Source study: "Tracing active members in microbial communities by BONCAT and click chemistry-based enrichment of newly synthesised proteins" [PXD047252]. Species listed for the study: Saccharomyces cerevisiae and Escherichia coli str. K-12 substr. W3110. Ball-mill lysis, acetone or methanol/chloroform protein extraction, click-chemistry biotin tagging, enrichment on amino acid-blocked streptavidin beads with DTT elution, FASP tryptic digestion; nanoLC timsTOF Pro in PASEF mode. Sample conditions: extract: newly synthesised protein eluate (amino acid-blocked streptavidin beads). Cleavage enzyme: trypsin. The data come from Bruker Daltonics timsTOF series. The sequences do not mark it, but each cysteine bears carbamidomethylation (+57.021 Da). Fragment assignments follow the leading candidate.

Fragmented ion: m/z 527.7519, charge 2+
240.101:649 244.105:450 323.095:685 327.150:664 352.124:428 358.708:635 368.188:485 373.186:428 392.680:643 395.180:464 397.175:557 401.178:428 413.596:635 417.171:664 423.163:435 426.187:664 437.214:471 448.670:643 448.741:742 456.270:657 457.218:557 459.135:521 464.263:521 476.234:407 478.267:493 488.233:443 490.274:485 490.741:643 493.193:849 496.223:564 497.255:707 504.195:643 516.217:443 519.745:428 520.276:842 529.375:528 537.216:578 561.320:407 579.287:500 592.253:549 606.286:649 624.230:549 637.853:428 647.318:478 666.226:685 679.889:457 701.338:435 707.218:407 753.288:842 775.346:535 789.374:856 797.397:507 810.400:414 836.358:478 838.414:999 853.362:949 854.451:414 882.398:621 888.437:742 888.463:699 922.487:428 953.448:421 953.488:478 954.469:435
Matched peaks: {"y(6)": 838.414, "y(7)": 953.448, "b(4)": 493.193, "b(5)": 592.253}
Peptide call: TDFEVCKR - low, 50%